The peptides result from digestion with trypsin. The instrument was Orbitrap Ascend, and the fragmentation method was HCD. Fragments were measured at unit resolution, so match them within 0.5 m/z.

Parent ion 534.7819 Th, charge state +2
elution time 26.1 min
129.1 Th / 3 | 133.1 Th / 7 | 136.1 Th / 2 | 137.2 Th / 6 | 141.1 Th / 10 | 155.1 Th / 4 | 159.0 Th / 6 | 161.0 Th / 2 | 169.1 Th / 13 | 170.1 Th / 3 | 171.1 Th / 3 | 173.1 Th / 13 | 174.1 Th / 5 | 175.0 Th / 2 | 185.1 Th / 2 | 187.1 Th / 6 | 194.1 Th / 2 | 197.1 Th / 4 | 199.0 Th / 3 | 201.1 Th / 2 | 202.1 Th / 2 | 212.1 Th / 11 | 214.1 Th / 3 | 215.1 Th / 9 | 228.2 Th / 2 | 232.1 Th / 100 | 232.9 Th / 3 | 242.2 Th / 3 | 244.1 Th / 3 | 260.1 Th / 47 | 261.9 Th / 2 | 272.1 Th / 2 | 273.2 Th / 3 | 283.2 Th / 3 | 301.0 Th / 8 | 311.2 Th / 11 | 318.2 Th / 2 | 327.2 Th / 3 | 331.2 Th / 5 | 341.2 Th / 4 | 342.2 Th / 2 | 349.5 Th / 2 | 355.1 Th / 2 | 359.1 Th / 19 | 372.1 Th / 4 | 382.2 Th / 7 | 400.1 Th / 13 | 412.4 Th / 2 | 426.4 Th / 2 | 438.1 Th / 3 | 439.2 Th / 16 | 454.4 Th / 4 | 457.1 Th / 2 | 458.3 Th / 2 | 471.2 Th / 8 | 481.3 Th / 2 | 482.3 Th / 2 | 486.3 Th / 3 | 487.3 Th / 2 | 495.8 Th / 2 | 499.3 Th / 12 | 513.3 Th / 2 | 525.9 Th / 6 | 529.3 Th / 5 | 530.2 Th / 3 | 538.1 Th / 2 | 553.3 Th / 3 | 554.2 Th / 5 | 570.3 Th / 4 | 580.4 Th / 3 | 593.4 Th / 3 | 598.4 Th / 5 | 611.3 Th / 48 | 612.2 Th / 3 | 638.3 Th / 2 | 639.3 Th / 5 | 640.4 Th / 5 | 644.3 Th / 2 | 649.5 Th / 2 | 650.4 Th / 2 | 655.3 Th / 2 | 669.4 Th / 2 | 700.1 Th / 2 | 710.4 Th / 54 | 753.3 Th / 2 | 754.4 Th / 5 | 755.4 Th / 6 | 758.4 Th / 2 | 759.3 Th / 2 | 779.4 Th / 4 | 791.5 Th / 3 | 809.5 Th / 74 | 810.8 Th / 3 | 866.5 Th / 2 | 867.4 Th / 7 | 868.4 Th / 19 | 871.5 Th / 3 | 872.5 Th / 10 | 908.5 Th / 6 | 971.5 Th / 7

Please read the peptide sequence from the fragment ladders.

The precursor, m/z 534.7819 with charge state 2+, has neutral mass 1067.549 Da.

Reading the y ions from the C-terminus, with water plus a proton (19.018) as the start:
y(n) 155.1: +136.1 = residues not identified by this step
y(n) 212.1: +57.0 = G
y(n) 311.2: +99.1 = V
y(n) 382.2: +71.0 = A
y(n) 439.2: +57.0 = G
y(n) 554.2: +115.0 = D
y(n) 611.3: +57.1 = G
y(n) 710.4: +99.1 = V
y(n) 809.5: +99.1 = V
y(n) 908.5: +99.0 = V
Delta (MH+ - last y): 160.1 = C(+57.02)

b-ion ladder, read starting at the N-terminus, from a single proton (1.007):
b2 260.1: +259.1 = tentatively C(+57.02) + V, or K/Q + M, order unknown
b3 359.1: +99.0 = V
b4 458.3: +99.2 = V
b(n) 758.4: +300.1 = tentatively H + Y, or N + W, order unknown
Remainder from the last b ion to MH+ minus water: 292.1 = tentatively E + Y, order unknown

That gives C[Carbamidomethyl]VVVGDGAVG[gap 136.1]; these steps do not settle the rest.

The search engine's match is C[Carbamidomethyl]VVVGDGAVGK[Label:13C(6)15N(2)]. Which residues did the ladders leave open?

136.1: K[Label:13C(6)15N(2)], 136.109 by calculation
Total: 1067.552 Da calculated, 1067.549 Da from the precursor.

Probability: 0.99
Peak assignments: 133.1 (a1), 155.1 (y1), 194.1 (y2-H2O), 212.1 (y2), 232.1 (a2), 242.2 (b2-H2O), 260.1 (b2), 311.2 (y3), 331.2 (a3), 341.2 (b3-H2O), 359.1 (b3), 382.2 (y4), 439.2 (y5), 458.3 (b4), 554.2 (y6), 611.3 (y7), 710.4 (y8), 758.4 (b8), 791.5 (y9-H2O), 809.5 (y9), 908.5 (y10)